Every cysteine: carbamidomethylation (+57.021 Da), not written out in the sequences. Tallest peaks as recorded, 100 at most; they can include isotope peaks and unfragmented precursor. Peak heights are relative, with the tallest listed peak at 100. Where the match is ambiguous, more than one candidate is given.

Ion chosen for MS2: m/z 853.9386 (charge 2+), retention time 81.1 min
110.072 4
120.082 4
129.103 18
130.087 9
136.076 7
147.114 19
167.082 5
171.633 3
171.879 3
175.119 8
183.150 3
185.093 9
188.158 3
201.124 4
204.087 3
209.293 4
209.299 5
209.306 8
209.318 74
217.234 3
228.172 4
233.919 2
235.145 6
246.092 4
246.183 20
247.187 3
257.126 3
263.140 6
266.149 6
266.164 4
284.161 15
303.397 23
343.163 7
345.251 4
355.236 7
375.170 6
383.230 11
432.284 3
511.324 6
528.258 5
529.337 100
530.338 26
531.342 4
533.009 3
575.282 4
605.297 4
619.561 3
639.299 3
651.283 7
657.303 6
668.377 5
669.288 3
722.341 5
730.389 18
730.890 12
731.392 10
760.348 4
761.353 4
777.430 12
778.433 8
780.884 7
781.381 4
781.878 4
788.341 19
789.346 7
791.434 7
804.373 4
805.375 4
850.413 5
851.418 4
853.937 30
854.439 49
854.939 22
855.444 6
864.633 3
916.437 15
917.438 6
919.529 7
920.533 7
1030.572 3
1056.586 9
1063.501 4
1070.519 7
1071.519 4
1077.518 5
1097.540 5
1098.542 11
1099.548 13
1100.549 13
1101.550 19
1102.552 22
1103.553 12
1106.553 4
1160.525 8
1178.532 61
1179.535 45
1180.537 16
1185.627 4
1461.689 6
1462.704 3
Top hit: KMDFEHKFDPSVVK - confident, 99%
Molecular formula: C78H119N19O22S
Calculated monoisotopic mass: 1705.8498 Da
Error: +7.5 ppm
Share of listed intensity explained: 61%
Backbone bonds with an ion: 11 of 13
From protein: Short/branched chain specific acyl-CoA dehydrogenase, mitochondrial (GH07925p, Q9VVU1)
Protein positions: 62-75
Protein's organism: Drosophila melanogaster
Order not fixed by the main ion series: K1-D3
Explained peaks: 110.072 immonium H, 120.082 immonium F, 129.103 y1-H2O, 130.087 y1-NH3, 147.114 y1, 167.082 internal-PS-H2O, 185.093 internal-PS, 228.172 y2-H2O, 246.183 y2, 247.187 y2 M+1, 266.149 internal-PSV-H2O, 266.164 internal-HK, 284.161 internal-PSV, 345.251 y3, 375.170 b3, 383.230 internal-PSVV, 432.284 y4, 511.324 y5-H2O, 528.258 internal-HKFD, 529.337 y5, 530.338 y5 M+1, 531.342 y5 M+2, 651.283 b5, 722.341 b12-H2O(2+), 760.348 a6, 761.353 a6 M+1, 780.884 b13(2+), 781.381 b13(2+) M+1, 781.878 b13(2+) M+2, 788.341 b6, 789.346 b6 M+1, 791.434 y7, 853.937 precursor(2+), 854.439 precursor(2+) M+1, 854.939 precursor(2+) M+2, 855.444 precursor(2+) M+3, 916.437 b7, 917.438 b7 M+1, 919.529 y8, 920.533 y8 M+1, 1056.586 y9, 1063.501 b8, 1160.525 b9-H2O, 1178.532 b9, 1179.535 b9 M+1, 1180.537 b9 M+2, 1185.627 y10, 1461.689 b12, 1462.704 b12 M+1

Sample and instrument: The material is from Drosophila melanogaster. Protease: trypsin. Fragmented using HCD.